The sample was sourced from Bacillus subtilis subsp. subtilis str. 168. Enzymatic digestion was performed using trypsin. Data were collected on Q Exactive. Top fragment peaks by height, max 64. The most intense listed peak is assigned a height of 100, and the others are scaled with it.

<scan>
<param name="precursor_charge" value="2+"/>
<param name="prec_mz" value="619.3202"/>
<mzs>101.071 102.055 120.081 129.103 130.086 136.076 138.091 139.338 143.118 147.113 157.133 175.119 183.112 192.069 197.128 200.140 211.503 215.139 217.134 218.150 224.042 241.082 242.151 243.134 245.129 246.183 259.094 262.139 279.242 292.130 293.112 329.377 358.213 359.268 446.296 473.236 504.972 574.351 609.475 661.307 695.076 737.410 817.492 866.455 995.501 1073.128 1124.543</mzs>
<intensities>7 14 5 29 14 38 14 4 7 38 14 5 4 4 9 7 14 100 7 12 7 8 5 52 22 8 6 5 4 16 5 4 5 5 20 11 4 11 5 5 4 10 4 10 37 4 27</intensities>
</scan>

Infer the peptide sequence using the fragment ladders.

The 2+ precursor at m/z 619.3202 corresponds to a neutral mass of 1236.626 Da.

We read the y series from the C-terminus, starting from water plus a proton (19.018):
y1 147.113: +128.095 = K
y2 246.183: +99.070 = V
y3 359.268: +113.085 = L/I
y4 446.296: +87.028 = S
y5 574.351: +128.055 = Q
y6 737.410: +163.059 = Y
y7 866.455: +129.045 = E
y8 995.501: +129.046 = E
y9 1124.543: +129.042 = E
From the last y ion to the whole peptide (MH+): 113.09 = L/I

The matching sequence is IEEEYQSLVK, which has a calculated mass of 1236.624 Da. The ladders do not distinguish L from I.

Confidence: 99%
Peaks accounted for: Q immonium at 101.071; E immonium at 102.055; y1-H2O at 129.103; y1-NH3 at 130.086; Y immonium at 136.076; y1 at 147.113; a2 at 215.139; internal EE-H2O at 241.082; b2 at 243.134; y2 at 246.183; internal EE at 259.094; internal YQ at 292.130; internal EY at 293.112; y3 at 359.268; y4 at 446.296; y5 at 574.351; y6 at 737.410; y7 at 866.455; y8 at 995.501; y9 at 1124.543